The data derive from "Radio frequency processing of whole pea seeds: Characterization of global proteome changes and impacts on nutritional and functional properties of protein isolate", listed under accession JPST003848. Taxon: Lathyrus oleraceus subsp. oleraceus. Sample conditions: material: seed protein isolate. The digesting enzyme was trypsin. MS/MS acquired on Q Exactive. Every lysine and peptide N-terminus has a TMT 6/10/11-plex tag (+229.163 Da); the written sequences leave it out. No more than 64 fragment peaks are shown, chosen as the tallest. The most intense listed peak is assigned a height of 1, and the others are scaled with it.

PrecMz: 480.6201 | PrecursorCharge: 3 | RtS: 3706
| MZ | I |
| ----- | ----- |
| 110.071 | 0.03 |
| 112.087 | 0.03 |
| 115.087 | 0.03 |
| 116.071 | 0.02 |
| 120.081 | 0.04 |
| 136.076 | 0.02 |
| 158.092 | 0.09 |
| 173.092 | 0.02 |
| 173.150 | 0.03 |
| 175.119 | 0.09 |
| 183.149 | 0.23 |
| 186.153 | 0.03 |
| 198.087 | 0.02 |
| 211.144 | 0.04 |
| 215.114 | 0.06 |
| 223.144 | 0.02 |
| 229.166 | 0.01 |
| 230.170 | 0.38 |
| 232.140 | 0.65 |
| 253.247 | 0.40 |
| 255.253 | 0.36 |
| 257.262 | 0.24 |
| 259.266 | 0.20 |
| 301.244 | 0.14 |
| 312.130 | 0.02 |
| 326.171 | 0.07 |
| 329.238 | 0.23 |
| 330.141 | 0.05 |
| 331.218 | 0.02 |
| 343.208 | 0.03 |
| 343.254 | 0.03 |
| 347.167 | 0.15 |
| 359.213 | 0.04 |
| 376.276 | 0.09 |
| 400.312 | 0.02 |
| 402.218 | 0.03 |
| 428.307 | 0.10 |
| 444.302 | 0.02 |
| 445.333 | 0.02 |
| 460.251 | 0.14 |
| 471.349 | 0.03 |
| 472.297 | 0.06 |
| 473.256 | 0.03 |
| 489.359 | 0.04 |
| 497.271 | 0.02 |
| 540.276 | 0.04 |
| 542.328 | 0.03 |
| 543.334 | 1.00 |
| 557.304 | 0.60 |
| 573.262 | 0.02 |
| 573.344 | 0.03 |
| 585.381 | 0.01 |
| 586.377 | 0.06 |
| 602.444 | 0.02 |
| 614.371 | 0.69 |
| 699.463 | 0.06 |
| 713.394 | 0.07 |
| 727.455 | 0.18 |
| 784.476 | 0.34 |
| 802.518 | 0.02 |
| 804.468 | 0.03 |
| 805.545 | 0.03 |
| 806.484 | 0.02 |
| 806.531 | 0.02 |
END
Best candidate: VVDALGVPIDGR
Match probability: 0.99
PTMs: only the fixed ones | Formula: C61[13C]4H111N16[15N]O19 | Share of listed intensity explained: 72% | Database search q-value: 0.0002 | Precursor neutral mass: 1438.838 Da | Residues whose order the peaks leave open: none
Assigned peaks: 543.334: b(3) | 614.371: b(4) | 232.140: y(2) | 557.304: y(5) | 230.170: cleaved tag | 784.476: b(6) | 183.149: int(PI-CO) | 329.238: b(1) | 727.455: b(5) | 347.167: y(3) | 301.244: a(1) | 460.251: y(4) | 428.307: b(2) | 175.119: y(1) | 158.092: y(1)-NH3 | 713.394: y(7) | 326.171: int(PID) | 586.377: a(4) | 699.463: a(5) | 215.114: y(2)-NH3 | 330.141: y(3)-NH3 | 211.144: int(PI) | 540.276: y(5)-NH3 | 112.087: imm R-NH3 | 400.312: a(2)